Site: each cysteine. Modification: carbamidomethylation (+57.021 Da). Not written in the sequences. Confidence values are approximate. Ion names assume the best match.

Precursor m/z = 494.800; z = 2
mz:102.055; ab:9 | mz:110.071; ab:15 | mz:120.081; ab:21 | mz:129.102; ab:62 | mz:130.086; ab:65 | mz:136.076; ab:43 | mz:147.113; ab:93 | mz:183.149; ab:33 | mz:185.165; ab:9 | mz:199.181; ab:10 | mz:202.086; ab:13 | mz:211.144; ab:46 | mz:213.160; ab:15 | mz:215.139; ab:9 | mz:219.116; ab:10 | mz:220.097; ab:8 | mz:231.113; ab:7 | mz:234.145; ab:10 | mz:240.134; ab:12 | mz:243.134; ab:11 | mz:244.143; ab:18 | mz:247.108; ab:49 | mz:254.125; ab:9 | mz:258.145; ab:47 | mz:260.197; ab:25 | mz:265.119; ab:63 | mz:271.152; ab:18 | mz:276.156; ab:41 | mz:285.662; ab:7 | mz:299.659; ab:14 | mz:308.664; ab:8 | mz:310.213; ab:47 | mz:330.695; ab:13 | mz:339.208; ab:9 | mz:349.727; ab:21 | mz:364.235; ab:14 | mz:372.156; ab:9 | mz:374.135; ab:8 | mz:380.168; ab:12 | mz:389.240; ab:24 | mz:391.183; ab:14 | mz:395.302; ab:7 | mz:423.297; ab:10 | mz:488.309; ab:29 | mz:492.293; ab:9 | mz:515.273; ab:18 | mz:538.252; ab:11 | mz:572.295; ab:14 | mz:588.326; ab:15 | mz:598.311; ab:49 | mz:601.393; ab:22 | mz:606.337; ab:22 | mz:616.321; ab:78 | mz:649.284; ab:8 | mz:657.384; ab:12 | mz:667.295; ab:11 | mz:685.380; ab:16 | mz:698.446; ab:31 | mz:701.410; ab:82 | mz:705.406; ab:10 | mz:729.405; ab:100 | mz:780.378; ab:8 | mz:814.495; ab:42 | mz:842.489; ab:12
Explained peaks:
147.113 y1
260.197 y2
271.152 b2
515.273 b4
616.321 b5
308.664 b5 2+
729.405 b6
842.489 b7
129.102 y1-H2O
130.086 y1-NH3
254.125 b2-NH3
598.311 b5-H2O
299.659 b5-H2O 2+
588.326 a5
701.410 a6
814.495 a7
215.139 int(TL)
120.081 immonium F
Peptide call: RNPFTLIK
Posterior probability: 98%
Monoisotopic mass: 987.5866 Da | Bonds covered: 5 of 7 | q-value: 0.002 | From protein: Transporter, dicarboxylate/amino acid:cation Na+/H+ symporter family protein (dctP, D5RD70) | Location: 244-251 | Species: Fusobacterium nucleatum | Order not shown by the fragments: R1-N2, P3-F4

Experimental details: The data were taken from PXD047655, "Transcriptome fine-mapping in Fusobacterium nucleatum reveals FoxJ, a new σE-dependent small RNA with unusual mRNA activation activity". This sample is of Fusobacterium nucleatum subsp. nucleatum ATCC 23726 origin. Sample conditions: strain: ATCC 23726; material: cells; genome: NZ_CP028109.1. Enzyme: trypsin. Run on Orbitrap Fusion, fragmented with HCD.